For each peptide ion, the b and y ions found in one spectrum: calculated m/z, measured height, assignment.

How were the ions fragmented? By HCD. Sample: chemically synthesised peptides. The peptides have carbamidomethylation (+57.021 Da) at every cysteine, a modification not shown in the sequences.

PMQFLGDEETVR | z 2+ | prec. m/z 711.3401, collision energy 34
175.119 <17>(y1+) 229.101 <36>(b2+) 274.187 <3>(y2+) 357.159 <57>(b3+) 375.235 <8>(y3+) 459.730 <1>(y8++) 504.228 <16>(b4+) 504.278 <11>(y4+)
617.312 <2>(b5+) 633.320 <36>(y5+) 674.333 <1>(b6+) 748.347 <13>(y6+) 789.360 <1>(b7+) 805.369 <100>(y7+) 918.453 <70>(y8+) 1065.521 <87>(y9+)
1193.580 <50>(y10+) 1324.620 <25>(y11+)

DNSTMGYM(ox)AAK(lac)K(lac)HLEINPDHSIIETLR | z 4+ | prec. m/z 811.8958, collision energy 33
175.119 <33>(y1+) 230.077 <100>(b2+) 288.203 <7>(y2+) 317.109 <20>(b3+) 389.251 <19>(y3+) 418.157 <8>(b4+) 432.230 <3>(y11+++) 484.780 <50>(y8++)
518.293 <23>(y4+) 542.293 <6>(y9++) 549.197 <3>(b5+) 590.820 <63>(y10++) 596.320 <6>(y15+++) 631.377 <46>(y5+) 647.841 <24>(y11++) 663.025 <3>(y16+++)
704.383 <15>(y12++) 729.730 <11>(y17+++) 744.461 <45>(y6+) 753.409 <19>(y18+++) 768.904 <18>(y13++) 777.089 <30>(y19+++) 805.363 <2>(b20+++) 825.446 <25>(y14++)
826.100 <32>(y20+++) 831.493 <98>(y7+) 880.455 <12>(y21+++) 893.976 <63>(y15++) 899.462 <49>(y22+++) 943.142 <17>(y23+++) 968.552 <71>(y8+) 976.825 <3>(y24+++)
994.034 <42>(y16++) 1005.835 <4>(y25+++) 1083.579 <20>(y9+) 1094.092 <39>(y17++) 1129.611 <39>(y18++) 1165.129 <53>(y19++) 1180.632 <83>(y10+) 1238.647 <13>(y20++)
1294.675 <38>(y11+) 1348.689 <11>(y22++) 1407.759 <16>(y12+) 1536.802 <14>(y13+) 1649.886 <9>(y14+) 1786.945 <6>(y15+)

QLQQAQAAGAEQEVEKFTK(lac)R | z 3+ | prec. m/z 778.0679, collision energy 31
175.119 <100>(y1+) 242.150 <64>(b2+) 370.208 <29>(b3+) 375.235 <25>(y2+) 476.283 <26>(y3+) 490.282 <8>(y7++) 498.267 <8>(b4+) 569.304 <11>(b5+)
618.833 <2>(y9++) 623.351 <22>(y4+) 683.354 <10>(y10++) 697.363 <3>(b6+) 718.873 <16>(y11++) 747.383 <89>(y12++) 751.446 <23>(y5+) 768.400 <11>(b7+)
782.902 <23>(y13++) 818.420 <91>(y14++) 839.437 <1>(b8+) 855.426 <6>(b16++) 880.489 <26>(y6+) 882.450 <55>(y15++) 917.968 <57>(y16++) 979.557 <14>(y7+)
981.998 <21>(y17++) 1046.027 <3>(y18++) 1108.600 <14>(y8+) 1224.597 <3>(b12+) 1236.658 <9>(y9+) 1365.701 <13>(y10+) 1436.738 <5>(y11+) 1493.759 <12>(y12+)
1564.797 <4>(y13+) 1635.834 <2>(y14+)

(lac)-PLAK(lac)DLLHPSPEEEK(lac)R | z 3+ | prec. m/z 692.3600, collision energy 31
170.081 <100>(b1+) 175.119 <47>(y1+) 283.165 <66>(b2+) 335.176 <2>(b5++) 354.202 <23>(b3+) 375.235 <3>(y2+) 430.211 <7>(y6++) 448.260 <11>(b7++)
522.254 <4>(y8++) 554.318 <5>(b4+) 590.783 <11>(y9++) 633.320 <6>(y4+) 647.325 <2>(y10++) 703.867 <11>(y11++) 761.381 <10>(y12++) 782.429 <7>(b6+)
859.416 <20>(y6+) 861.439 <13>(y13++) 896.957 <85>(y14++) 946.448 <15>(y7+) 953.499 <16>(y15++) 1043.500 <69>(y8+) 1180.559 <13>(y9+)

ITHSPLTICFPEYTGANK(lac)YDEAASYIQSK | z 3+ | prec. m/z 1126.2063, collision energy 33
147.113 <13>(y1+) 181.605 <14>(y3++) 215.139 <5>(b2+) 234.145 <47>(y2+) 352.198 <22>(b3+) 362.203 <60>(y3+) 439.230 <59>(b4+) 475.287 <59>(y4+)
536.283 <11>(b5+) 638.351 <39>(y5+) 649.367 <24>(b6+) 725.383 <71>(y6+) 750.414 <28>(b7+) 796.420 <55>(y7+) 863.499 <43>(b8+) 867.457 <39>(y8+)
996.500 <43>(y9+) 1023.529 <3>(b9+) 1104.011 <5>(y19++) 1111.527 <81>(y10+) 1274.590 <100>(y11+) 1474.706 <24>(y12+) 1588.749 <23>(y13+) 1659.786 <7>(y14+)
1716.807 <22>(y15+) 1717.825 <7>(b15+) 1817.855 <12>(y16+)

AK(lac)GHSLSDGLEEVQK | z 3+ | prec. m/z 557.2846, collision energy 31
147.113 <70>(y1+) 233.624 <11>(b4++) 272.160 <17>(b2+) 275.171 <38>(y2+) 277.140 <22>(b5++) 333.682 <12>(b6++) 374.240 <27>(y3+) 377.198 <19>(b7++)
434.712 <12>(b8++) 463.222 <36>(b9++) 466.241 <23>(b4+) 503.282 <67>(y4+) 519.764 <5>(b10++) 553.273 <24>(b5+) 584.286 <17>(b11++) 632.325 <100>(y5+)
666.357 <31>(b6+) 698.341 <4>(b13++) 699.847 <17>(y13++) 745.409 <24>(y6+) 753.389 <17>(b7+) 799.905 <21>(y14++) 802.430 <28>(y7+) 868.416 <12>(b8+)
917.457 <41>(y8+) 925.437 <58>(b9+) 1004.490 <50>(y9+) 1038.521 <8>(b10+) 1117.573 <2>(y10+) 1167.564 <2>(b11+) 1204.606 <8>(y11+) 1296.607 <1>(b12+)

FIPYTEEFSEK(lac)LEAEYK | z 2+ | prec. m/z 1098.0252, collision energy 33
147.113 <59>(y1+) 261.160 <35>(b2+) 310.176 <100>(y2+) 439.219 <19>(y3+) 510.256 <64>(y4+) 541.274 <15>(y8++) 639.298 <58>(y5+) 752.383 <47>(y6+)
952.499 <53>(y7+) 967.949 <14>(y15++) 1081.541 <35>(y8+) 1168.573 <85>(y9+) 1315.642 <67>(y10+) 1444.684 <38>(y11+) 1573.727 <39>(y12+) 1674.775 <70>(y13+)
1934.891 <14>(y15+)

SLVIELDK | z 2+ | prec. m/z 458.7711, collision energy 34
147.113 <30>(y1+) 201.123 <91>(b2+) 262.140 <55>(y2+) 300.192 <9>(b3+) 375.224 <55>(y3+) 504.266 <57>(y4+) 617.350 <75>(y5+) 716.419 <100>(y6+)

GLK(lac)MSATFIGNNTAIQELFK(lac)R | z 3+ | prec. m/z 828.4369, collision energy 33
171.113 <2>(b2+) 175.119 <24>(y1+) 371.229 <2>(b3+) 375.235 <22>(y2+) 522.303 <40>(y3+) 635.388 <38>(y4+) 764.430 <58>(y5+) 892.489 <100>(y6+)
1005.573 <68>(y7+) 1076.610 <47>(y8+) 1177.658 <28>(y9+)

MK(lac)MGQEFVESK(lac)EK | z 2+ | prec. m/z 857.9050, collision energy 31
147.113 <10>(y1+) 276.155 <7>(y2+) 332.164 <100>(b2+) 463.204 <30>(b3+) 476.271 <14>(y3+) 520.226 <1>(b4+) 534.266 <1>(y8++) 563.304 <34>(y4+)
620.273 <1>(b10++) 648.284 <2>(b5+) 692.346 <28>(y5+) 720.331 <1>(b11++) 791.415 <18>(y6+) 792.385 <9>(y12++) 938.483 <19>(y7+) 1023.464 <2>(b8+)
1067.526 <28>(y8+) 1195.584 <6>(y9+) 1239.538 <1>(b10+) 1252.606 <44>(y10+) 1383.646 <53>(y11+)

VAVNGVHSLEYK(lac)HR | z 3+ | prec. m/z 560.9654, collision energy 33
171.113 <83>(b2+) 175.119 <80>(y1+) 256.651 <5>(y3++) 270.181 <5>(b3+) 312.178 <20>(y2+) 338.182 <7>(y4++) 441.246 <8>(b5+) 512.294 <18>(y3+)
571.291 <86>(y8++) 620.825 <12>(y9++) 649.336 <41>(y10++) 675.357 <38>(y4+) 706.357 <83>(y11++) 755.892 <100>(y12++) 791.410 <86>(y13++) 804.400 <30>(y5+)
917.484 <36>(y6+) 1004.516 <98>(y7+) 1006.532 <15>(b10+) 1141.575 <71>(y8+)

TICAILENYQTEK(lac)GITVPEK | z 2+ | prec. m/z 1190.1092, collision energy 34
147.113 <19>(y1+) 215.139 <21>(b2+) 276.155 <9>(y2+) 373.208 <100>(y3+) 472.277 <13>(y4+) 573.324 <15>(y5+) 743.430 <17>(y7+) 943.546 <5>(y8+)
1173.636 <8>(y10+)

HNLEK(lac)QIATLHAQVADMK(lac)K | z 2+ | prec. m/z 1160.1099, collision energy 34
147.113 <14>(y1+) 252.109 <100>(b2+) 347.229 <37>(y2+) 365.193 <35>(b3+) 478.269 <34>(y3+) 494.236 <40>(b4+) 593.296 <24>(y4+) 664.333 <38>(y5+)
679.365 <7>(b11++) 694.352 <42>(b5+) 714.883 <12>(b12++) 763.402 <18>(y6+) 778.913 <21>(b13++) 822.410 <43>(b6+) 921.479 <19>(b16++) 935.495 <34>(b7+)
962.498 <26>(y8+) 1006.532 <22>(b8+) 1087.057 <9>(b18++) 1099.556 <42>(y9+) 1107.579 <14>(b9+) 1212.641 <12>(y10+) 1220.663 <21>(b10+) 1313.688 <18>(y11+)
1357.722 <9>(b11+) 1384.725 <29>(y12+) 1497.809 <16>(y13+)